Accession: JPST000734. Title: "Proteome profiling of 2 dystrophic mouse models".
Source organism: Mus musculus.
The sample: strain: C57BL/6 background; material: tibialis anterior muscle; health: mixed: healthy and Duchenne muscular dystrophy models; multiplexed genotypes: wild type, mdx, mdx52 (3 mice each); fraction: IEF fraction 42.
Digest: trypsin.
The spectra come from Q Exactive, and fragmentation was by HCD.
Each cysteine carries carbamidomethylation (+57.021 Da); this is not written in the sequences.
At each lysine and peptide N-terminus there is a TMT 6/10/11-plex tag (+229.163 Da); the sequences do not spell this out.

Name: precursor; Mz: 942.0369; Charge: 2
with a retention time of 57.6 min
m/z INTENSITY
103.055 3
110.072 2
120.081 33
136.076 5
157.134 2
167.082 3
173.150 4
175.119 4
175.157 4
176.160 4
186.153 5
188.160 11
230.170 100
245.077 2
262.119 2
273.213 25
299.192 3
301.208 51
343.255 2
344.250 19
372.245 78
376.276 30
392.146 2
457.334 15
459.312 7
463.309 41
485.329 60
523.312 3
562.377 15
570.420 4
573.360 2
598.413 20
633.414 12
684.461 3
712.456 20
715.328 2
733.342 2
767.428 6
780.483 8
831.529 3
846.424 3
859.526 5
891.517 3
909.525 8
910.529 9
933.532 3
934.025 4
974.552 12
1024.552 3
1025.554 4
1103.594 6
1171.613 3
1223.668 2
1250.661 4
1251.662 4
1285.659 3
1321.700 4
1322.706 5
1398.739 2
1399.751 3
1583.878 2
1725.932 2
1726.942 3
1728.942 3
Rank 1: AALLNFDEFAVSK, probability 0.99
Mods: only the fixed ones; Molecular formula: C82[13C]8H141N17[15N]2O24; Theoretical neutral mass: 1882.0606 Da; Share of listed intensity explained: 87%; Bond coverage: 12 of 12; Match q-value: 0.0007; Source protein: FH1/FH2 domain-containing protein 1 (Fhod1, Q6P9Q4); Location: 750-762; Organism: Mus musculus; Order taken from the database: none
Peak identities: y1 (376.276), y2 (463.309), y3 (562.377), y4 (633.414), y5 (780.483), y6 (909.525), y7 (1024.552), y8 (1171.613), y9 (1285.659), y10 (1398.739), b1 (301.208), b2 (372.245), b3 (485.329), b4 (598.413), b5 (712.456), b6 (859.526), b7 (974.552), b8 (1103.594), b9 (1250.661), b10 (1321.700), y6-H2O (891.517), a1 (273.213), a2 (344.250), a3 (457.334), a4 (570.420), a5 (684.461), a6 (831.529), precursor-NH3 2+ (933.532), int. DE (245.077), int. NF (262.119), int. FDE (392.146), imm F (120.081), tag ion (230.170), y6 13C (910.529), precursor-NH3 2+ 13C (934.025), y7 13C (1025.554), b9 13C (1251.662), b10 13C (1322.706)